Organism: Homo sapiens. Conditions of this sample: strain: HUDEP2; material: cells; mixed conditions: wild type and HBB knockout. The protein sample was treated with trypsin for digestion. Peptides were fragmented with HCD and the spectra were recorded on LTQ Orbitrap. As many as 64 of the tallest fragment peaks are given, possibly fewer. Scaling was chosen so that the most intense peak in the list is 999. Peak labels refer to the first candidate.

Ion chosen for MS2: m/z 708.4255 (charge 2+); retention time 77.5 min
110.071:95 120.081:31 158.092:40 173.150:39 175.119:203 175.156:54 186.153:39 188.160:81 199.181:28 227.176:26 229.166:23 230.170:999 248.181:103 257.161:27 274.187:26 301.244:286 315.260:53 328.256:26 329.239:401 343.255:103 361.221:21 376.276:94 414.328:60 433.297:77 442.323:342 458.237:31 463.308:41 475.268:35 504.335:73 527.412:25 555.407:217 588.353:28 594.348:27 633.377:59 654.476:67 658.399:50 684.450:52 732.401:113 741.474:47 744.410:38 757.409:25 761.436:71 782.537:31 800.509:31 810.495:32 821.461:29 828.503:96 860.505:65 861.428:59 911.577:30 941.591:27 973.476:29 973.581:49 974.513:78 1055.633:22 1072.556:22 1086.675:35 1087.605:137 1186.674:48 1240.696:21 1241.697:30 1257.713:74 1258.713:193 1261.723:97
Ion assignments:
y(1): 175.119
y(2): 274.187
y(3): 361.221
y(4): 475.268
y(5): 588.353
y(7): 732.401
y(10): 1087.605
b(1): 329.239
b(2): 442.323
b(3): 555.407
b(4): 684.450
b(5): 741.474
b(6): 828.503
b(7): 941.591
b(8): 1055.633
y(1)-NH3: 158.092
y(2)-NH3: 257.161
y(4)-NH3: 458.237
b(6)-H2O: 810.495
a(1): 301.244
a(2): 414.328
a(3): 527.412
a(6): 800.509
internal-LI-CO: 199.181
internal-LI: 227.176
whole tag: 230.170
Peptide: (+229.16)-VLIEGSINSVR (prob. 0.99)
Monoisotopic mass: 1414.8347 Da
Precursor mass error: +1.3 ppm
From protein: Actin-related protein 2/3 complex subunit 4 (ARPC4, P59998)